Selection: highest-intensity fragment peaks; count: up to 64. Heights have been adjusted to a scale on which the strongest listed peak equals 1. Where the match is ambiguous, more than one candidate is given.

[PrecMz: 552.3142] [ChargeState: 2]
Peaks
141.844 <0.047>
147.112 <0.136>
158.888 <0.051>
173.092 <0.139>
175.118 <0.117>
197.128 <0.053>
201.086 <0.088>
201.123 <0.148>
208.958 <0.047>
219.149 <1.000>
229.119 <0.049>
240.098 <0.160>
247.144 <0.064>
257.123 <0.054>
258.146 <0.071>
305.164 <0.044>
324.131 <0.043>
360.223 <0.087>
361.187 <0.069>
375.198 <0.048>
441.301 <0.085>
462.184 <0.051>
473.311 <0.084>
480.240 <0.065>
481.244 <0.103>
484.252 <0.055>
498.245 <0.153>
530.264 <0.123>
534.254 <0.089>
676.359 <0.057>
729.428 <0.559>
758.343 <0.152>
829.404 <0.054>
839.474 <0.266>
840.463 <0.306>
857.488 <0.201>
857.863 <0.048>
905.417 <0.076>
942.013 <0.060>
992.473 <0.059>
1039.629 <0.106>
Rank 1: FVQGAQLNVK
Conf.: 99%
Could also be: none close
Modifications: none
Precursor mass error: +0.3 ppm
Intensity explained: 48%
Cleavages seen: 5 of 9
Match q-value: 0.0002
Protein: Trichohyalin (CELE_W08G11.3, A0A486WYQ4)
Position in protein: 221-230
Organism: Caenorhabditis elegans
Order not fixed by the main ion series: F1-V2, G4-Q6, N8-V9
Ion assignments:
- 219.15: a2
- 729.43: y7
- 840.46: y8-NH3
- 857.49: y8
- 147.11: y1
- 360.22: y3
- 473.31: y4
- 247.14: b2
- 257.12: internal-QGA
- 375.20: b3

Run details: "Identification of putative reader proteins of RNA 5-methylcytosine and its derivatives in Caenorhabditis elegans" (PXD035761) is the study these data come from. Origin (species): Caenorhabditis elegans. Sample details: material: whole worm lysate, RNA bait pulldown; time: gravid adult; medium: NGM plates with E. coli HB101. Proteins were proteolysed with trypsin. Instrument | Q Exactive. Fragment m/z values are singly charged equivalents where a charge could be assigned, and as recorded otherwise.